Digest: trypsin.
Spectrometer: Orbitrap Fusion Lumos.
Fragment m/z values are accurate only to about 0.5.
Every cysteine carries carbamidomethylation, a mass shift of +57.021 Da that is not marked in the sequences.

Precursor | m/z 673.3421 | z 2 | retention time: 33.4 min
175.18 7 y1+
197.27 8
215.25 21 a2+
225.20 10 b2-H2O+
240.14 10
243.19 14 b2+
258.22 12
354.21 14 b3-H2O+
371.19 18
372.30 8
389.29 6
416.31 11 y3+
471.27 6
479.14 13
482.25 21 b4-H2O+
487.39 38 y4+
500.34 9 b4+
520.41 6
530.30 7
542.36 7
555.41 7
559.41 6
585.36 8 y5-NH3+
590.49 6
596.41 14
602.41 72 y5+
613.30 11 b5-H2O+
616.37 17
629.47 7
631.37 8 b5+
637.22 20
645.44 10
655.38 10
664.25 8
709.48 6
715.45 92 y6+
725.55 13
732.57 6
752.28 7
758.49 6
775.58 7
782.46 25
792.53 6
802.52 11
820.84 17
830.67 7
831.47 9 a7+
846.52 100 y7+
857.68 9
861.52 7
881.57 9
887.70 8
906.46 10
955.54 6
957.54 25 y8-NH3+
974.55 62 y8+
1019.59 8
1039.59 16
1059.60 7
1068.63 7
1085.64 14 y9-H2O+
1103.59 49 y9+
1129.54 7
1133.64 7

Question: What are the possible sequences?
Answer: ELEQMLDAQIR [confident]

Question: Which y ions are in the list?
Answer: y1, y3, y4, y5, y6, y7, y8 and y9.